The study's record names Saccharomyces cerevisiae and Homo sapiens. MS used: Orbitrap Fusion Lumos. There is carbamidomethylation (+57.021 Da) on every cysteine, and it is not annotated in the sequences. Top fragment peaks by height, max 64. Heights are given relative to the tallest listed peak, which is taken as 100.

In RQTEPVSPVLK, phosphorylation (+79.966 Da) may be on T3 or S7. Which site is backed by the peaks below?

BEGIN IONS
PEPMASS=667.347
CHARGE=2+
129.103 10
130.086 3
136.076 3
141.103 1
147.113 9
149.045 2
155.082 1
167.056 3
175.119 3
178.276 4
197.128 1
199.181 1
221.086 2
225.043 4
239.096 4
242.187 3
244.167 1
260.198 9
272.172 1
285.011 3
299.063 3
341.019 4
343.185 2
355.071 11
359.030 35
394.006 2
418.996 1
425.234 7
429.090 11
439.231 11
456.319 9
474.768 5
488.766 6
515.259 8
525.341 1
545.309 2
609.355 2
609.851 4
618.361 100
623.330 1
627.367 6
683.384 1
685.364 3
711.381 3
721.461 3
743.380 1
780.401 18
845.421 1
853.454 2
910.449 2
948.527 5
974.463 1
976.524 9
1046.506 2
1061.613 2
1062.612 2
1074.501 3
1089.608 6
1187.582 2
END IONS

The evidence from b4 at 515.259 and b6 at 711.381 fits S7 and not T3. So it is S7: RQTEPVS(ph)PVLK.

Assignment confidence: near certain, 99%
Annotated peaks: y1-H2O at 129.103, y1-NH3 at 130.086, y1 at 147.113, int. PV at 197.128, y2-H2O at 242.187, y2 at 260.198, b8-H3PO4^2 at 439.231, y4 at 456.319, b9-H3PO4^2 at 488.766, b4 at 515.259, y5-H3PO4 at 525.341, b10-H3PO4^2 at 545.309, precursor-H3PO4^2 at 618.361, a6 at 683.384, b6 at 711.381, y7-H3PO4 at 721.461, b7-H3PO4 at 780.401, b9-H3PO4 at 976.524, a9 at 1046.506, b9 at 1074.501, b10-H3PO4 at 1089.608, b10 at 1187.582